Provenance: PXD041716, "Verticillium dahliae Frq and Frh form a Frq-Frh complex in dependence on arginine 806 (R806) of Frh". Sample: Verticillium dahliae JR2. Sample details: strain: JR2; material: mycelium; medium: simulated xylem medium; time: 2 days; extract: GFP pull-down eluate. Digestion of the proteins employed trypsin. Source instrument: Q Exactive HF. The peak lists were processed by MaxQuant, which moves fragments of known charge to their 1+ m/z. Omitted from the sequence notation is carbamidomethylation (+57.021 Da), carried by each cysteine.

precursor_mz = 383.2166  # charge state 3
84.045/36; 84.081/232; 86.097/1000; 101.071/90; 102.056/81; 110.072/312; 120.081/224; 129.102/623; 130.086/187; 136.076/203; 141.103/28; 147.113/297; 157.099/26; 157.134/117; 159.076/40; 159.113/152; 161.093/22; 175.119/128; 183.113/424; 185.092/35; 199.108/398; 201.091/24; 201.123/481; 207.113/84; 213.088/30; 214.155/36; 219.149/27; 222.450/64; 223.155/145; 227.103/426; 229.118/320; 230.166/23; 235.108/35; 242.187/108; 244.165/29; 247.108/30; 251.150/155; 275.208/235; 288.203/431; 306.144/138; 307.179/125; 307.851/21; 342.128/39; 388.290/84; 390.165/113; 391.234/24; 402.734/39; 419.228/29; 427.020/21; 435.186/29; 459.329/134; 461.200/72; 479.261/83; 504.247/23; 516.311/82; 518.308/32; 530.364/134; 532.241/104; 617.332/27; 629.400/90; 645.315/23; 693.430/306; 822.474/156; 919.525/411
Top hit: LDPEYAALKK (0.99)
Modifications: none; Molecular formula: C53H86N12O16; Calculated monoisotopic mass: 1146.6285 Da; Precursor mass error: -0.4 ppm; Share of listed intensity explained: 70%; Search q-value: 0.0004; Observed mass: 1146.628 Da
Peak annotations: 84.05 [E-H2O immonium], 84.08 [K-NH3 immonium], 86.10 [L/I immonium], 102.06 [E immonium], 129.10 [y1-H2O], 130.09 [y1-NH3], 136.08 [Y immonium], 147.11 [y1], 185.09 [int(DP-CO)], 199.11 [int(PE-CO)], 201.12 [a2], 207.11 [int(YA-CO)], 213.09 [int(DP)], 227.10 [int(PE)], 229.12 [b2], 230.17 [y4++], 235.11 [int(YA)], 242.19 [int(LK)], 275.21 [y2], 306.14 [int(YAA)], 307.18 [y8+++], 342.13 [int(DPE)], 388.29 [y3], 390.17 [int(PEY)], 402.73 [y7-H2O++], 419.23 [int(YAAL)], 435.19 [int(EYAA)], 459.33 [y4], 461.20 [int(PEYA)], 530.36 [y5], 532.24 [int(PEYAA)], 693.43 [y6], 822.47 [y7], 919.53 [y8]